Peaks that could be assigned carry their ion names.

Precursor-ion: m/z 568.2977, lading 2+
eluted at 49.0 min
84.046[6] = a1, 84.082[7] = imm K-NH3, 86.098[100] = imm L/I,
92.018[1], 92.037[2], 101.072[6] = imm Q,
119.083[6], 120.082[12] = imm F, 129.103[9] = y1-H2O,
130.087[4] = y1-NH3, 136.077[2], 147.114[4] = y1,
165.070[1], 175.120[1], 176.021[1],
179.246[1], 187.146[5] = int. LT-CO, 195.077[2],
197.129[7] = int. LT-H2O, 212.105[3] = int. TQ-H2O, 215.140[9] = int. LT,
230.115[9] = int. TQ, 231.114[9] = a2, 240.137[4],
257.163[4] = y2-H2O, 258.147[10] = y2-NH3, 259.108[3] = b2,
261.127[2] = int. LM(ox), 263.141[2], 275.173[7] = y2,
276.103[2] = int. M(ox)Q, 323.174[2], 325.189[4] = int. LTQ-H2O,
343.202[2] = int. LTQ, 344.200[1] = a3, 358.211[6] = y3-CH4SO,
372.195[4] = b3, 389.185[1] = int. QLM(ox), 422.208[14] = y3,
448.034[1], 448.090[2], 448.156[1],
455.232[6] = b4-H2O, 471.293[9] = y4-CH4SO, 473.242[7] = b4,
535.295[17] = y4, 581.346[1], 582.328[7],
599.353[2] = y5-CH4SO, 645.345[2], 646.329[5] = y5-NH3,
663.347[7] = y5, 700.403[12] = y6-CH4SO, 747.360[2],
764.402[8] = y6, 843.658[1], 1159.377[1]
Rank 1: (pyro)-QFLTQLM(ox)QK
Conf.: near certain
Mods: cyclisation to pyroglutamate on the N-terminus and oxidation on M7 | Molecular formula: C51H82N12O15S | Monoisotopic mass: 1134.5743 Da | Intensity explained: 88% | Cleavages seen: 7 of 8 | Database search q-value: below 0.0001 | Taxon: Homo sapiens | Precursor neutral mass: 1134.581 Da | Stretches of unproven order: Q1-F2

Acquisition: Biological source: Homo sapiens. Sample conditions: strain: Flp-In T-REx HEK293; material: cell lysate; genotype: stable expression of EGFP-CALCOCO1; treatment: bait: EGFP-CALCOCO1; extract: GFP immunoprecipitate. The proteins were cleaved with trypsin. Fragmentation: HCD; instrument: Q Exactive.